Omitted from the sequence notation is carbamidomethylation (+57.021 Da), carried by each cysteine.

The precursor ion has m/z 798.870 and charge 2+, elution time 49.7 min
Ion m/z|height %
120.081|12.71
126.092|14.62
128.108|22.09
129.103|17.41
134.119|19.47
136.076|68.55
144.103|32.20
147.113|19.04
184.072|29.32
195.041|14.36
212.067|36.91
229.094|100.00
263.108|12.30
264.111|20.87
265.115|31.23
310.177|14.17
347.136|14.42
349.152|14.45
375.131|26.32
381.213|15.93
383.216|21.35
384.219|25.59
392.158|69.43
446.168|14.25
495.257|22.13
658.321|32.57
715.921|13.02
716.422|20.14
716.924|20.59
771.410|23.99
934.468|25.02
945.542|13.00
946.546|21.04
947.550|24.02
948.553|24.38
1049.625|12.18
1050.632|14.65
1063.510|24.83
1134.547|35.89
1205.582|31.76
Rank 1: NNYAAEYIYNAYK
Conf.: 0.99
Chemical formula: C74H101N17O23; Monoisotopic mass: 1595.7256 Da; Explained intensity: 58%; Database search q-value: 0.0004; Observed mass: 1595.725 Da
Labelled peaks: 129.103 -> y1-H2O; 136.076 -> immonium Y; 147.113 -> y1; 212.067 -> b2-NH3; 229.094 -> b2; 310.177 -> y2; 349.152 -> int(NYA); 375.131 -> b3-NH3; 381.213 -> y3; 392.158 -> b3; 446.168 -> b4-NH3; 495.257 -> y4; 658.321 -> y5; 771.410 -> y6; 934.468 -> y7; 1063.510 -> y8; 1134.547 -> y9; 1205.582 -> y10

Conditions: Experimental condition: organism: mouse cecal microbiota; treatment: 100% U-13C glucose labelling; medium: deoxygenated M9 medium with 0.3 g/L sodium thioglycolate; setting: anaerobic incubation. The enzyme used for digestion was trypsin. Mass spectrometer: Orbitrap Fusion Lumos. Fragmentation method: HCD.